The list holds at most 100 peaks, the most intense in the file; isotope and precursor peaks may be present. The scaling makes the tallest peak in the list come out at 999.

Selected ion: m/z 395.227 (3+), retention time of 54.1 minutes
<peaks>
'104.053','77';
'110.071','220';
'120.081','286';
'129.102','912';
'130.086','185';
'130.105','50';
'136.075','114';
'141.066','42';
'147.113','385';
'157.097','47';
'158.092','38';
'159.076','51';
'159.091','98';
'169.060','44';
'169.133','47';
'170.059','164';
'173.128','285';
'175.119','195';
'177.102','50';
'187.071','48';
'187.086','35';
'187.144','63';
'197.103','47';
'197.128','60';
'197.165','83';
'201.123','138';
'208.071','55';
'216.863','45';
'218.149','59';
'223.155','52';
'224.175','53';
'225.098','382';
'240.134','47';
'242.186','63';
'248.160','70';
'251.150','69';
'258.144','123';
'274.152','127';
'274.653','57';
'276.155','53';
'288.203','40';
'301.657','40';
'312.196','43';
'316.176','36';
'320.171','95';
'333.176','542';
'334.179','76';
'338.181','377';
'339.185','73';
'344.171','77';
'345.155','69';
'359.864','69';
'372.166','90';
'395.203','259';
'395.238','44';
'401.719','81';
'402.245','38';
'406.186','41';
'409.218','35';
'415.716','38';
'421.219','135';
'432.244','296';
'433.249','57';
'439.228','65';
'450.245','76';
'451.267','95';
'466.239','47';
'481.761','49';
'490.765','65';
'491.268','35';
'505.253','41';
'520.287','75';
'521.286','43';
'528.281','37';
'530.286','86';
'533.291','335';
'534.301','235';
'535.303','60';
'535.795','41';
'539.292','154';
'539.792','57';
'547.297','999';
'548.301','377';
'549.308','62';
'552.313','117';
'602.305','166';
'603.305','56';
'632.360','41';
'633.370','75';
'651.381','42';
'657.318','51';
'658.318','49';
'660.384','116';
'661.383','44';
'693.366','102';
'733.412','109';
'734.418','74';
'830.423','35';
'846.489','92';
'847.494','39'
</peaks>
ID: unidentified
Precursor neutral mass: 1182.659 Da

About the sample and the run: The sample: organism: microbial mat metagenome (Epsilon- and Gammaproteobacteria); material: filamentous microbial biofilm; setting: shallow-water marine gas vent, about 3 m depth; extract: total protein, Laemmli buffer and urea, in-gel trypsin digest; method: label-free nanoLC-MS/MS, C18, Q Exactive HF, data-dependent acquisition. Enzymatic digestion was performed using trypsin.